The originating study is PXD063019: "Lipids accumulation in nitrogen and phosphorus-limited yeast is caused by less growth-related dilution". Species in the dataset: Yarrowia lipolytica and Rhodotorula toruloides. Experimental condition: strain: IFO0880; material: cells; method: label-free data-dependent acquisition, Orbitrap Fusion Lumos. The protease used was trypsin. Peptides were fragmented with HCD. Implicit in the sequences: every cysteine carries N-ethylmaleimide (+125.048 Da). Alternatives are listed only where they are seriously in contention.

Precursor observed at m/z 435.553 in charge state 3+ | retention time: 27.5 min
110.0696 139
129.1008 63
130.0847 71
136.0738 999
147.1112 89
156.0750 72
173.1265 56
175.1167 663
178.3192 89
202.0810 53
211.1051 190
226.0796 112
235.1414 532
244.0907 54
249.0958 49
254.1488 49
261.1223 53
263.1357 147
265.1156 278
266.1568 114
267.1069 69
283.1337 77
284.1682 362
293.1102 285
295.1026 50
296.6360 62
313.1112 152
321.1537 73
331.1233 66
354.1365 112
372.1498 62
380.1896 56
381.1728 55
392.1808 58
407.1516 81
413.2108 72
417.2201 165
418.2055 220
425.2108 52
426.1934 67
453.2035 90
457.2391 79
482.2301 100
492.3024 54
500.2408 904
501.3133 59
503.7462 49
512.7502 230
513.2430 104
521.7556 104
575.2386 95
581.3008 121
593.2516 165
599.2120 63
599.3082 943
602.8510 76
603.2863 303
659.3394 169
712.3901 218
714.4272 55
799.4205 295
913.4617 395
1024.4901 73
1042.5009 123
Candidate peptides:
1) VYENSLVSEHK: confident
Formula: C57H89N15O20 | Share of listed intensity explained: 76% | Precursor neutral mass: 1303.637 Da | Order not shown by the fragments: none
Fragment matches:
- y1 +K, 147.1112
- y2 +H, 284.1682
- y3 +E, 413.2108
- y4 +S, 500.2408
- y5 +V, 599.3082
- y6 +L, 712.3901
- y7 +S, 799.4205
- y8 +N, 913.4617
- y8++, 457.2391
- y9 +E, 1042.5009
- y9++, 521.7556
- y10++ +Y, 603.2863
- b2 +VY, 263.1357
- b3 +E, 392.1808
- b5 +NS, 593.2516
- y1-H2O, 129.1008
- y1-NH3, 130.0847
- y2-H2O, 266.1568
- y4-H2O, 482.2301
- y5-H2O, 581.3008
- y9-H2O, 1024.4901
- y9-H2O++, 512.7502
- y9-NH3++, 513.2430
- b5-H2O, 575.2386
- a2, 235.1414
- int. NS, 202.0810
- int. EN-H2O, 226.0796
- int. EN, 244.0907
- int. EH-H2O, 249.0958
- int. YE-CO, 265.1156
- int. EH, 267.1069
- int. YE, 293.1102
- int. ENS-H2O, 313.1112
- int. ENS, 331.1233
- int. SEH, 354.1365
- int. YEN, 407.1516
- int. VSEH, 453.2035
- Imm-H, 110.0696
- Imm-Y, 136.0738